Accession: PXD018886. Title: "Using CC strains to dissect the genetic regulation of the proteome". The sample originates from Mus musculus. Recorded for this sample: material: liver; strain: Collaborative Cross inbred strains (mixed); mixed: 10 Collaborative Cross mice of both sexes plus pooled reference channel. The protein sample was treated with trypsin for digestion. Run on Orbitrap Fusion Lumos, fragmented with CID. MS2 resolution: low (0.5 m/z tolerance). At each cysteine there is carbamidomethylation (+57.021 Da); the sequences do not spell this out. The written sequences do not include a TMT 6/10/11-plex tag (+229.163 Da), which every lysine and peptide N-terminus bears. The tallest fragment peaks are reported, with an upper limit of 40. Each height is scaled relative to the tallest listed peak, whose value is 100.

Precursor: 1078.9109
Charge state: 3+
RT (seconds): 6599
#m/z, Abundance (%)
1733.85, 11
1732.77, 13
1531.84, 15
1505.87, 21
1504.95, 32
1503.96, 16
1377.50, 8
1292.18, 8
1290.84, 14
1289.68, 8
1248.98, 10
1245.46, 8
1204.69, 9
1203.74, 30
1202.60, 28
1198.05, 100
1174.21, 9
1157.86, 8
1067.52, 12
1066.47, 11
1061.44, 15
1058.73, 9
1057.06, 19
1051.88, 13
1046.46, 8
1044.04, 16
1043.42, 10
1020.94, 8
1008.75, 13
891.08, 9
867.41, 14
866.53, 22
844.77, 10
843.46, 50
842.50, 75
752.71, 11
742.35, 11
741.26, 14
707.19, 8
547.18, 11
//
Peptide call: ALLTITPPPPCLPEESSPSQETLSTALR
Match probability: 90%
Error: +1.6 ppm; Matched intensity: 33%; Protein's organism: Mus musculus; Measured neutral mass: 3233.711 Da; Residues whose order the peaks leave open: A1-I5, P10-L12, P13-S16, P18-L23, S24-R28
Explained peaks: 547.18: y5 | 741.26: b5 | 842.50: b6 | 843.46: b6 isotope | 866.53: y16++ | 1051.88: y19++ | 1202.60: y11 | 1289.68: y12 | 1503.96: b12